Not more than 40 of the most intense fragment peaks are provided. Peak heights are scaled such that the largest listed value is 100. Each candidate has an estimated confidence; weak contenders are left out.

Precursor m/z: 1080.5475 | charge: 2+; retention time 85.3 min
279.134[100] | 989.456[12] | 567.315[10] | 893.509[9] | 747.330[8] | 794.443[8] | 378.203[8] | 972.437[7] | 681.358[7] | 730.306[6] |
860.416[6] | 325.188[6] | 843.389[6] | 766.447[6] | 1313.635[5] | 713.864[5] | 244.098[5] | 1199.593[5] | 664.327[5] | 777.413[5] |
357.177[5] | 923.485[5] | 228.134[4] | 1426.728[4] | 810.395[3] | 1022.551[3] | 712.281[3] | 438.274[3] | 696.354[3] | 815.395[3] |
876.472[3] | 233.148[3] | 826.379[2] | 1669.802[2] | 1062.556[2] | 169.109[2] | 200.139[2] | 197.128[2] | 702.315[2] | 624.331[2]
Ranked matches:
- FLNENEIEPLNLEGGIVPY, 0.99
PTMs: none | Elemental formula: C99H150N22O32 | Share of listed intensity explained: 70% | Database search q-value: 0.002 | Neutral mass: 2159.080 Da | Peptide ends: one end was not made by the enzyme | Residues the ladder does not order: F1-E6, P9-L10, E13-G15, P18-Y19
Fragment assignments:
m/z 279.134: y2
m/z 378.203: y3
m/z 747.330: b6
m/z 860.416: b7
m/z 989.456: b8
m/z 1199.593: b10
m/z 1313.635: b11
m/z 1426.728: b12
m/z 1669.802: b15
m/z 730.306: b6-NH3
m/z 843.389: b7-NH3
m/z 972.437: b8-NH3
m/z 197.128: internal VP
m/z 200.139: internal LN-CO
m/z 228.134: internal LN
m/z 325.188: internal PLN
m/z 357.177: internal LNE
m/z 567.315: internal PLNLE
m/z 624.331: internal PLNLEG

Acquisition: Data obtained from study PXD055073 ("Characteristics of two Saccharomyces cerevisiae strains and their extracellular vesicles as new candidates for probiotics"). The sample material stems from Saccharomyces cerevisiae. The study compares the probiotic properties of two Saccharomyces cerevisiae strains with a commercial probiotic yeast (S. boulardii) and characterises their extracellular vesicles. The vesicles were isolated by multistep filtration and their protein cargo was profiled by LC-MS/MS to find extracellular vesicle marker proteins. Sample conditions: material: extracellular vesicles. Digestion enzyme: trypsin. Note that the instrument was Q Exactive.